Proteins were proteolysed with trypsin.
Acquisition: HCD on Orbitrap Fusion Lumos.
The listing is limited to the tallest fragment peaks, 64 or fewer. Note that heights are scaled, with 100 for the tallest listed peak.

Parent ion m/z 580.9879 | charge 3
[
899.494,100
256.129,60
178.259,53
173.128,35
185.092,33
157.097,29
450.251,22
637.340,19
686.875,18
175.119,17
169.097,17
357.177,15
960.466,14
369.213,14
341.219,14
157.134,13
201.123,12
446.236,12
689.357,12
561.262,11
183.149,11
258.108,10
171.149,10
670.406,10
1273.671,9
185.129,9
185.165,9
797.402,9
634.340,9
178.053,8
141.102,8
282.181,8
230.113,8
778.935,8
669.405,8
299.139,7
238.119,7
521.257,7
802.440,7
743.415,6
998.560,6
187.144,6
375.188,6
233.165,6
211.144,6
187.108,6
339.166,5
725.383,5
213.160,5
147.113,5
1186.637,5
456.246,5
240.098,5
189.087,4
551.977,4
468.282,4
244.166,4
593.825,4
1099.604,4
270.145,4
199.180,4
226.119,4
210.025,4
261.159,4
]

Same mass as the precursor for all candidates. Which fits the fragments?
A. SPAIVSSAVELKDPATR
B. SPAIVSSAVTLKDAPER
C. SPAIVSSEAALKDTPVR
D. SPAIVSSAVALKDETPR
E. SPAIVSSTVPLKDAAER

E (SPAIVSSTVPLKDAAER). Matched fragment ions of the b and y series: 13 for A, 13 for B, 13 for C, 13 for D and 20 for E.

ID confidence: firm
Explained peaks: y1 175.119, y4 446.236, y5 561.262, y6 689.357, y7 802.440, y8 899.494, y8^2 450.251, y9 998.560, y10 1099.604, y11 1186.637, y11^2 593.825, y12 1273.671, y12^2 637.340, y13^2 686.875, y14^2 743.415, y15^2 778.935, y16^3 551.977, b2 185.092, b3 256.129, b4 369.213, b5 468.282, b3-18 238.119, b8-18 725.383, a2 157.097, a4 341.219, internal PA-28 141.102, internal AI-28 157.134, internal PA 169.097, internal TV-28 173.128, internal PL-28 183.149, internal AI 185.129, internal IV-28 185.165, internal VS 187.108, internal ST 189.087, internal TV 201.123, internal PL 211.144, internal IV 213.160, internal DAA 258.108, internal PAI 282.181, internal VSST 375.188